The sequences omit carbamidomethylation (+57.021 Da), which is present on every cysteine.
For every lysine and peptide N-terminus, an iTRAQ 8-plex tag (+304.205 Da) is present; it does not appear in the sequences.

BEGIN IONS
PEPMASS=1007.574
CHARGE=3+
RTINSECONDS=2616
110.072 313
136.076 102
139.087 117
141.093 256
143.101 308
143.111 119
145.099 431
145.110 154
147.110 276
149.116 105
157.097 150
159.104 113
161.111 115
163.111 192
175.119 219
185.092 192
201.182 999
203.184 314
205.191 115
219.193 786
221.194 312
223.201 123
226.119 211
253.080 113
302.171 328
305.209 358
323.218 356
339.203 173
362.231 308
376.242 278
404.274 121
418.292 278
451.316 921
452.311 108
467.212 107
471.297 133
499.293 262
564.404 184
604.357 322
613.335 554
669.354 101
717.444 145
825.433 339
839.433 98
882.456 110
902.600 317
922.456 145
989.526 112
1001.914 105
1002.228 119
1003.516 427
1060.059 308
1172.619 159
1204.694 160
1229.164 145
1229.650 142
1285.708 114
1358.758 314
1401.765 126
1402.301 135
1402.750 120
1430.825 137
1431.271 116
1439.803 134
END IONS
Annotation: 110.072: imm H, 339.203: int(LPQ), 362.231: b1, 451.316: y1, 471.297: a2, 499.293: b2, 564.404: y2, 613.335: b3, 825.433: b12^2, 839.433: b5, 882.456: b13^2, 902.600: y5, 1003.516: b15^2, 1060.059: b16^2, 1172.619: b18^2, 1204.694: y18^2, 1229.164: b19^2, 1285.708: b20^2
Possible sequences:
1. GHNPEIVERPTDNIELPQLIK, probability 99%
Modifications: only the fixed ones
Molecular formula: C120[13C]14H222N36[15N]2O40
Monoisotopic mass: 3019.6916 Da
Precursor neutral mass: 3019.700 Da
Order not fixed by the main ion series: P4-E5, I6-D12, I14-E15, P17-Q18

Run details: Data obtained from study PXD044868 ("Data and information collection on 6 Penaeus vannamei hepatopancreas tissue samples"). The material is from Penaeus vannamei. Sample conditions: material: hepatopancreas; treatment: white spot syndrome virus infection; time: 12 h post infection. Protein cleavage by trypsin. Spectrometer: Q Exactive HF.